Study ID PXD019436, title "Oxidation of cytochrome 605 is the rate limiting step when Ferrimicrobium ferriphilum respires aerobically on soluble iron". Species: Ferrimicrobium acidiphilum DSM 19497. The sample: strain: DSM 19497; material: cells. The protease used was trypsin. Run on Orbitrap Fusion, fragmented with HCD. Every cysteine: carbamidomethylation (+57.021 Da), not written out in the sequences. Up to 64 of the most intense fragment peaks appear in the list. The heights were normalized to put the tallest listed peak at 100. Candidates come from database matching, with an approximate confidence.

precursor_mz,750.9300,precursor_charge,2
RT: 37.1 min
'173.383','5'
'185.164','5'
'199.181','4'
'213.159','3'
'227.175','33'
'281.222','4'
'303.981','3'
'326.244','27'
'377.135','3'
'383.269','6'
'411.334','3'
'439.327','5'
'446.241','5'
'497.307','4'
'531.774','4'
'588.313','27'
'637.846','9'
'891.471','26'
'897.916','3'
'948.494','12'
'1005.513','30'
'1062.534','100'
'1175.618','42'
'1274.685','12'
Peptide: LLVIGGGPGGYSAAIR
Estimated confidence: probable
Modifications: none
Calculated monoisotopic mass: 1499.8460 Da
Bonds covered: 6 of 15
Protein match: Dihydrolipoyl dehydrogenase (pdhD1, A0A0D8FUU0)
Taxon: Ferrimicrobium acidiphilum
Observed mass: 1499.845 Da
Peak labels:
'173.383','5' [none]
'185.164','5' [int. LV-CO]
'199.181','4' [a2]
'213.159','3' [int. LV]
'227.175','33' [b2]
'281.222','4' [none]
'303.981','3' [none]
'326.244','27' [b3]
'377.135','3' [none]
'383.269','6' [none]
'411.334','3' [a4]
'439.327','5' [b4]
'446.241','5' [y9++]
'497.307','4' [none]
'531.774','4' [y12++]
'588.313','27' [y13++]
'637.846','9' [y14++]
'891.471','26' [y9]
'897.916','3' [none]
'948.494','12' [y10]
'1005.513','30' [y11]
'1062.534','100' [y12]
'1175.618','42' [y13]
'1274.685','12' [y14]